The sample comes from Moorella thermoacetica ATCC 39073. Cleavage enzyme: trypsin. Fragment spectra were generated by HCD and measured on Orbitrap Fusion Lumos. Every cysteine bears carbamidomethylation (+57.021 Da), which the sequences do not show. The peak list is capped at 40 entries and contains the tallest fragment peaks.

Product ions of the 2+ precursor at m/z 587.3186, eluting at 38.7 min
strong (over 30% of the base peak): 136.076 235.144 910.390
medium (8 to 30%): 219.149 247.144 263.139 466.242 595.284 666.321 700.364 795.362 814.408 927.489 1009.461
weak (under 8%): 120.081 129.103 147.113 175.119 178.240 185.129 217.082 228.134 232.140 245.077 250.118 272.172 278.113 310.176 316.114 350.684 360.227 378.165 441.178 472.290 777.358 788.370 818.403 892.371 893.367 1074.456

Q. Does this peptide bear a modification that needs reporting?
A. No, nothing to report.

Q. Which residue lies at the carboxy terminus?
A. K = lysine.

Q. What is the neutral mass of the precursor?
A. 1172.623 Da, calculated as (m/z − 1.00728) × 2.

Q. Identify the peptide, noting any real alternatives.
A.
1) VFLNPQDAAAK: 99%

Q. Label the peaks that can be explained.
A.
- 120.081: imm. F
- 129.103: y1-H2O
- 147.113: y1
- 219.149: a2
- 247.144: b2
- 350.684: y7²⁺
- 360.227: b3
- 700.364: y7
- 814.408: b7
- 927.489: y9
Likely also present: YVDEAESFGR, charge 2, m/z 586.77; its peaks: y1 175.119, y2 232.140, b2 263.139, b3 378.165, y4 466.242, y5 595.284, y6 666.321, y7 795.362, y8 910.390, y9 1009.461